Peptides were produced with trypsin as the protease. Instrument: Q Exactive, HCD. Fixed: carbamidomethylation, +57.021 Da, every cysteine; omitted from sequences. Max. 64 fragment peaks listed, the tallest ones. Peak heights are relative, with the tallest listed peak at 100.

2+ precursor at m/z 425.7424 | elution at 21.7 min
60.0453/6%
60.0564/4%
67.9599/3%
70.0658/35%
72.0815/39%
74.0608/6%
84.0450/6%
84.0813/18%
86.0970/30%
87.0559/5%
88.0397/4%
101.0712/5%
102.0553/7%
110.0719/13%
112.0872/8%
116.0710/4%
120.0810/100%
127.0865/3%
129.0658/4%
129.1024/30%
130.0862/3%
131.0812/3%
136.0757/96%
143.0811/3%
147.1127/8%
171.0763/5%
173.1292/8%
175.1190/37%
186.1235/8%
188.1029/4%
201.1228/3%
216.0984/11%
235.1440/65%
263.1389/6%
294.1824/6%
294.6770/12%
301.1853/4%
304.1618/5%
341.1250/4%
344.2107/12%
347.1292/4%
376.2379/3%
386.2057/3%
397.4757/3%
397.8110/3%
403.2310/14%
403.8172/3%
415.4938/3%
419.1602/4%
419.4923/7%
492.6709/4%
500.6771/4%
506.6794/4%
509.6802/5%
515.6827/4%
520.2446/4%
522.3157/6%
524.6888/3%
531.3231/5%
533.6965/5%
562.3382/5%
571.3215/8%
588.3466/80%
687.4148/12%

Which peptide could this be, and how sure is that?
  YVGKVER, 99%

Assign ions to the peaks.
immonium V (72.0815); immonium E-H2O (84.0450); immonium K-NH3 (84.0813); immonium E (102.0553); immonium R-NH3 (112.0872); immonium Y (136.0757); y1 (175.1190); internal GK (186.1235); a2 (235.1440); b2 (263.1389); y5(2+) (294.6770); y2 (304.1618); y6(2+) (344.2107); y3-NH3 (386.2057); y3 (403.2310); y4 (531.3231); y5-NH3 (571.3215); y5 (588.3466); y6 (687.4148)

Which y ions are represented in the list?
y1, y2, y3, y4, y5 and y6.

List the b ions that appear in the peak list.
b2.

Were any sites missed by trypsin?
Number missed: 1, directly after K4.